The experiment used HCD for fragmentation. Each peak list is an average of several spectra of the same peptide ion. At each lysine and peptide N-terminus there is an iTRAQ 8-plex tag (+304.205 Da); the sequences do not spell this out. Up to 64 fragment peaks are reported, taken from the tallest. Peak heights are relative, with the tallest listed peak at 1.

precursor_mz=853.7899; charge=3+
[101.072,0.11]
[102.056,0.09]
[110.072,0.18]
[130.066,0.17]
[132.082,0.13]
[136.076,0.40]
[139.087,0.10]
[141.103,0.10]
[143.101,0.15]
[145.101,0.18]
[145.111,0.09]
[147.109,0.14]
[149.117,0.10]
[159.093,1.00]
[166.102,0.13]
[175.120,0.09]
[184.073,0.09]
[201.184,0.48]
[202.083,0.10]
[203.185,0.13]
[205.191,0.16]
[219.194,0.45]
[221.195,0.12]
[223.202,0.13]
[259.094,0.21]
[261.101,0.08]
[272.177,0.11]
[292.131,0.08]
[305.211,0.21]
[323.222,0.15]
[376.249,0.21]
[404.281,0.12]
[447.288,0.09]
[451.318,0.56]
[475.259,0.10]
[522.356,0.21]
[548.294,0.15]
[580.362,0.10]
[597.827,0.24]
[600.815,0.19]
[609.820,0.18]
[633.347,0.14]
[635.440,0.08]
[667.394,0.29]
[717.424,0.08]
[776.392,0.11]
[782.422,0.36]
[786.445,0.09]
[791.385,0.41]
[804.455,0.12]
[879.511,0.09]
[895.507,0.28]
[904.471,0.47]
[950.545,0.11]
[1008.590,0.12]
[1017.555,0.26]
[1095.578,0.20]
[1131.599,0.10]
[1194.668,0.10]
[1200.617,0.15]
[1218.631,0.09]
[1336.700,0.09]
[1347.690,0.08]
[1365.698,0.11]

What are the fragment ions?
451.318 [y1], 580.362 [y2], 667.394 [y3], 782.422 [y4], 895.507 [y5], 1008.590 [y6], 1194.668 [y7], 376.249 [b1], 447.288 [b2], 791.385 [b5], 904.471 [b6], 1017.555 [b7], 1131.599 [b8], 1218.631 [b9], 1365.698 [b10], 1200.617 [b9-H2O], 1347.690 [b10-H2O], 184.073 [internal NS-H2O], 202.083 [internal NS], 102.056 [Imm-E], 159.093 [Imm-W], 305.211 [whole tag]

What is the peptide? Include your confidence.
AANDDLLNSFWLLDSEK
Confidence in the match: high, 99%

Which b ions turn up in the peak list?
b1, b2, b5, b6, b7, b8, b9 and b10.

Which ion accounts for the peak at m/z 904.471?
m/z 904.471 corresponds to b6, i.e. the first 6 residues (AANDDL), charge 1+.